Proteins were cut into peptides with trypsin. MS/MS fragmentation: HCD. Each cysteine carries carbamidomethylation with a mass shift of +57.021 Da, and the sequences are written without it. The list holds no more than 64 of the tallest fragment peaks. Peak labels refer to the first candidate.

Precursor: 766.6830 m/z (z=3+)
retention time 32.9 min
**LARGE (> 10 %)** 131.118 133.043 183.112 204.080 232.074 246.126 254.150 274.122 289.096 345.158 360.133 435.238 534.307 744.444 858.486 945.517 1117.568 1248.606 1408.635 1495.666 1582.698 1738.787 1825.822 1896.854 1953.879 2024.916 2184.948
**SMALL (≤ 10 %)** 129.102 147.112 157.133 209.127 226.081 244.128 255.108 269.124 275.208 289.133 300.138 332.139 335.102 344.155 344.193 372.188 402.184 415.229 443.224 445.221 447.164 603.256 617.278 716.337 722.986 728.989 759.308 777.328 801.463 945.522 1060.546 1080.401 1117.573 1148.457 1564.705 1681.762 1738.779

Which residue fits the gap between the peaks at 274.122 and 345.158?
The gap is 71.036, which matches alanine (A), residue mass 71.037.

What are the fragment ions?
147.112 y1 +K; 275.208 y2 +K; 435.238 y3 +C; 534.307 y4 +V; 744.444 y6 +PL; 801.463 y7 +G; 858.486 y8 +G; 945.517 y9 +S; 1060.546 y10 +D; 1117.568 y11 +G; 1248.606 y12 +M; 1408.635 y13 +C; 1495.666 y14 +S; 1582.698 y15 +S; 1681.762 y16 +V; 1738.787 y17 +G; 1825.822 y18 +S; 1896.854 y19 +A; 1953.879 y20 +G; 2024.916 y21 +A; 2184.948 y22 +C; 728.989 y22^3+; 274.122 b2 +IC; 345.158 b3 +A; 402.184 b4 +G; 716.337 b8; 129.102 y1-H2O; 246.126 a2; 204.080 int(CA-CO); 232.074 int(CA); 244.128 int(SGV); 289.096 int(CAG); 289.133 int(CK); 335.102 int(SSC); 360.133 int(CAGA); 133.043 C(cam) immonium

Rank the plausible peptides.
ICAGASGVSSCMGDSGGPLVCKK, probability 99%